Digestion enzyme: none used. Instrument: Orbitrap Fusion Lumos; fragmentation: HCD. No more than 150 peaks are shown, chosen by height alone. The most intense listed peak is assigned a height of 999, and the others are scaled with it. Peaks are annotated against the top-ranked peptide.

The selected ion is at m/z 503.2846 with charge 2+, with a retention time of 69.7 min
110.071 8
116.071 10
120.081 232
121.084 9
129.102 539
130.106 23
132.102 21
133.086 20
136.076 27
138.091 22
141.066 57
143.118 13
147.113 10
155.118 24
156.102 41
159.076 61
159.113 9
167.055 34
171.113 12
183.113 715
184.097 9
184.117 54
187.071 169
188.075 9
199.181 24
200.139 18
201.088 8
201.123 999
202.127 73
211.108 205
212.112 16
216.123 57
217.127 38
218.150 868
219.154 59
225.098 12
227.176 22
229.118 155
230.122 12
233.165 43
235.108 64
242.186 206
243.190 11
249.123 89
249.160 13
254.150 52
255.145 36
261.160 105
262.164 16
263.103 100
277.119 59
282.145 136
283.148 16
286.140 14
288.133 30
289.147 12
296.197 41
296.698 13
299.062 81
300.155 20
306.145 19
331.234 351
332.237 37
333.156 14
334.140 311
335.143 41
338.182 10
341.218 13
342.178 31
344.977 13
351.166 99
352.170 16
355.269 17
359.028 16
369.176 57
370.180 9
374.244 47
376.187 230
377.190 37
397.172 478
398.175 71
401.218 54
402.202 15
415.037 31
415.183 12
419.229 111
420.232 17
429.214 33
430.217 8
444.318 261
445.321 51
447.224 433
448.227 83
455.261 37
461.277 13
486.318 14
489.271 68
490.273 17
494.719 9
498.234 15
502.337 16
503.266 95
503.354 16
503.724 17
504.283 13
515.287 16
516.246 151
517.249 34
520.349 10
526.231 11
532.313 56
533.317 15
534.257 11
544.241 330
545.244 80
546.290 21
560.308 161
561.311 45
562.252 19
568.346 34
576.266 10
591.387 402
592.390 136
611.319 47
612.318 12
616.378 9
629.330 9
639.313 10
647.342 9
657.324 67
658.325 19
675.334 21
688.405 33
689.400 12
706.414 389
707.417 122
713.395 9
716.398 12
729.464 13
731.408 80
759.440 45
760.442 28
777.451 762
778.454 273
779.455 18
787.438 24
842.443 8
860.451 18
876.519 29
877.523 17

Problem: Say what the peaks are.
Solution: a2 (201.123), y2 (218.150), y7 (777.451), b4-H2O (397.172), internal ADFL (447.224), y5 (591.387), y6 (706.414), y3 (331.234), b5-H2O (544.241), internal ADF (334.140), y7 13C (778.454), y4 (444.318), imm. F (120.081), internal DFL (376.187), internal IK (242.186), b2-H2O (211.108), internal AD (187.071), b2 (229.118), b3-H2O (282.145), y5 13C (592.390), y6 13C (707.417), internal FL (261.160), internal DF (263.103), internal ADFL 13C (448.227), b5-H2O 13C (545.244), a2 13C (202.127), b4-H2O 13C (398.175), internal DFLI (489.271), b6-H2O (657.324), internal DF-CO (235.108), internal AD-CO (159.076), y2 13C (219.154), y4 13C (445.321), internal FLI (374.244), y7-H2O (759.440), internal FL-CO (233.165), y5^2 (296.197), internal ADF 13C (335.143), y3 13C (332.237), internal DFL 13C (377.190), y6-H2O (688.405), y8 (876.519), y7-H2O 13C (760.442), internal LI-CO (199.181), internal LI (227.176), b6 (675.334), b3 (300.155), b5 (562.252), b6-H2O 13C (658.325), y7 13C2 (779.455), y2-H2O (200.139), y8 13C (877.523), internal LIK (355.269), internal DFLI 13C (490.273), b3-H2O 13C (283.148), internal FLIK (502.337), internal FL 13C (262.164), b2-H2O 13C (212.112), internal VAD (286.140), internal VA-CO (143.118), y5^2 13C (296.698), internal VA (171.113), b4 (415.183), b2 13C (230.122), internal IK 13C (243.190), a5 (534.257), imm. F 13C (121.084), a6 (647.342), internal AD 13C (188.075)

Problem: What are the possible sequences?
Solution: EVADFLIKA
Confidence: confident, 99%

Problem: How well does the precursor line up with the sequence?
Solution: The calculated m/z is 503.2844, so the error is +0.4 ppm.